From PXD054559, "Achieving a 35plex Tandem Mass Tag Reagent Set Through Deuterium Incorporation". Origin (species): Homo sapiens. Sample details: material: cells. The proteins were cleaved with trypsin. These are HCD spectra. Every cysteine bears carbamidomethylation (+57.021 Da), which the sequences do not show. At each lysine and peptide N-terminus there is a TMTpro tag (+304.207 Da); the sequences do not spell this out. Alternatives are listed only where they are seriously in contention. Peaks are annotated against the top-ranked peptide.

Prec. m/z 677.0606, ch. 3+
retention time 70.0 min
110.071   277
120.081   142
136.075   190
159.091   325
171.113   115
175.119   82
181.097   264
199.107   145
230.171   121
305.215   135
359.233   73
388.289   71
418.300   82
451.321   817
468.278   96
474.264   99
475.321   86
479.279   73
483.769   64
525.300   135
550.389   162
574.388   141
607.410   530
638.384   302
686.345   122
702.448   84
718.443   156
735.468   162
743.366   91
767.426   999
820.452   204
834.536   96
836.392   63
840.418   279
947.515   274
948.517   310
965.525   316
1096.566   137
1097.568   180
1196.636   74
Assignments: 451.321: y(1), 550.389: y(2), 607.410: y(3), 735.468: y(4), 834.536: y(5), 468.278: b(1), 525.300: b(2), 638.384: b(3), 767.426: b(4), 965.525: b(6), 1096.566: b(7), 718.443: y(4)-17, 947.515: b(6)-18, 171.113: int(GI), 181.097: int(PT-18), 199.107: int(PT), 136.075: immonium Y, 305.215: whole tag, 948.517: b(6)-18 isotope, 1097.568: b(7) isotope
Call: YGIEPTMVVQGVK - 99%
Mods: only the fixed ones; Monoisotopic mass: 2028.1575 Da; Explained intensity: 68%; Backbone bonds with an ion: 11 of 12; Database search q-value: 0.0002; From protein: Ubiquitin-like modifier-activating enzyme 6 (UBA6, A0AVT1); Organism: Homo sapiens; Precursor neutral mass: 2028.160 Da; Order taken from the database: P5-T6